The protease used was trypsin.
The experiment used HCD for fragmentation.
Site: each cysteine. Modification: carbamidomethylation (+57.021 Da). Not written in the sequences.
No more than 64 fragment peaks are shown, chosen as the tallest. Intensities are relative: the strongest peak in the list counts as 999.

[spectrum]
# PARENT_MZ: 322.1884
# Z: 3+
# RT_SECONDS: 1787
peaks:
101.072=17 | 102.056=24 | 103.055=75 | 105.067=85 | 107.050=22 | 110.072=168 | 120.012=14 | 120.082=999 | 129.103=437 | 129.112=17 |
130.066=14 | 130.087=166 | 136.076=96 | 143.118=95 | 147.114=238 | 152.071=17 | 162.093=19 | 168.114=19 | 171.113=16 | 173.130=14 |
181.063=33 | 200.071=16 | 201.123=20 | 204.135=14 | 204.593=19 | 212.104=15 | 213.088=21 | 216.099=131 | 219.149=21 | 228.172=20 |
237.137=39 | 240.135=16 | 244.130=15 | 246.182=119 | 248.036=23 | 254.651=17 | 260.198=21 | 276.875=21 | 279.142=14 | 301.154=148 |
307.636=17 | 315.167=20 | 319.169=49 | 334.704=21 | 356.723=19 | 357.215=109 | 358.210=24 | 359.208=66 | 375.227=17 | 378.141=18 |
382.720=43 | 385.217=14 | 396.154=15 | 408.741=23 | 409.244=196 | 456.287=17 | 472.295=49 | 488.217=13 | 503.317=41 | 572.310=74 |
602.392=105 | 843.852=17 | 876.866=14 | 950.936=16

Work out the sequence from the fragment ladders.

From precursor m/z 322.1884 and charge 3+, the neutral mass comes to 963.543 Da.

y series, read from the C-terminus, beginning at water plus a proton (19.018):
y1 147.114: +128.096 = K
y2 246.182: +99.068 = V
y3 375.227: +129.045 = E
y4 503.317: +128.090 = K
y5 602.392: +99.075 = V
Going from the last y ion to the whole peptide (MH+): 362.16 = an unassigned stretch

Reading, N- to C-terminus: [362.16 Da]VKEVK (unresolved stretches are given as masses).

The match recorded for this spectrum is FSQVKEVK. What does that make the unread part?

FSQ weighs 362.159, for the gap of 362.16.
Calculated mass 963.539 Da; observed 963.543 Da.

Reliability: 99%
Peak labels: imm Q (101.072), imm E (102.056), imm F (120.082), y1-H2O (129.103), y1-NH3 (130.087), y1 (147.114), SQ internal (216.099), y2-H2O (228.172), y2 (246.182), SQV internal (315.167), y6-H2O²⁺ (356.723), y3-H2O (357.215), y3 (375.227), y7²⁺ (409.244), VKEV internal (456.287), y4 (503.317), y5 (602.392)